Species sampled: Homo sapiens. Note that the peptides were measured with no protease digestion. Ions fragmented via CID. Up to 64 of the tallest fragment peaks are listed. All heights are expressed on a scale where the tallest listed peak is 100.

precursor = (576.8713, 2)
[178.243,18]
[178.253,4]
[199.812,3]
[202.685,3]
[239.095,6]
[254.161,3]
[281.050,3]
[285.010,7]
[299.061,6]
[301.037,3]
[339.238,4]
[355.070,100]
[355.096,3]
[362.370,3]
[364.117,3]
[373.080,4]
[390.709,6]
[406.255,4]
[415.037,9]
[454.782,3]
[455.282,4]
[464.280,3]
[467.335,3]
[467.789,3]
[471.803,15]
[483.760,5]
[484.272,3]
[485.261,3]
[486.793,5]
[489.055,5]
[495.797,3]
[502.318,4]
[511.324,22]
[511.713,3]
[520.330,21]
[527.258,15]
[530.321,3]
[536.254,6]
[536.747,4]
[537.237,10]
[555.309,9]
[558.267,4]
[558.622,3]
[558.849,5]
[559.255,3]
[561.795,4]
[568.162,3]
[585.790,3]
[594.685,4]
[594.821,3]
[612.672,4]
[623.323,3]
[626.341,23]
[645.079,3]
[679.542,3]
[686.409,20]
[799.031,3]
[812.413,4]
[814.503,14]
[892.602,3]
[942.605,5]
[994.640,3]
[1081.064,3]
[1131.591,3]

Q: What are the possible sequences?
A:
1) LPKKPSKLEL - 99%

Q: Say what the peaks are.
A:
511.324  b9++
520.330  y9++
686.409  y6
471.803  y8++
814.503  y7
942.605  y8
502.318  y4
339.238  b3
892.602  b8
467.335  b4

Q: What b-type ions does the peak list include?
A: b3, b4, b8 and b9.

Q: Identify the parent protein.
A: PML-RARA-regulated adapter molecule 1 (PRAM1, Q96QH2), residues 115 to 124.